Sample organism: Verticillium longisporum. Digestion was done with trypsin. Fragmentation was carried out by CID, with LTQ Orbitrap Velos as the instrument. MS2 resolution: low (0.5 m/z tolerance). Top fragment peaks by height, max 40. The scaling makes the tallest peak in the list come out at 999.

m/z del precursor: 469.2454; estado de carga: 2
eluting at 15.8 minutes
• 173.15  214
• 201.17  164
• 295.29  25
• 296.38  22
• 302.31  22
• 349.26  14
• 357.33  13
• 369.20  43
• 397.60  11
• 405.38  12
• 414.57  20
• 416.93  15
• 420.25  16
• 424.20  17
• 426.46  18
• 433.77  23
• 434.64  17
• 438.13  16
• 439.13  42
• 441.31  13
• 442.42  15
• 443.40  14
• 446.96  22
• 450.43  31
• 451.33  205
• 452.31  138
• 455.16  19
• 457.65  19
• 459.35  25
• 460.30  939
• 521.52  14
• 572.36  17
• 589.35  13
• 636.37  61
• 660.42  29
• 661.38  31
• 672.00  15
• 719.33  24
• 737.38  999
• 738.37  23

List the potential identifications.
- SITDTATTK (secure, 99%)

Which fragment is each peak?
636.37 -> y6, 737.38 -> y7, 369.20 -> y7^2+, 201.17 -> b2, 302.31 -> b3, 719.33 -> y7-H2O, 173.15 -> a2, 460.30 -> parent-H2O^2+, 738.37 -> y7 iso1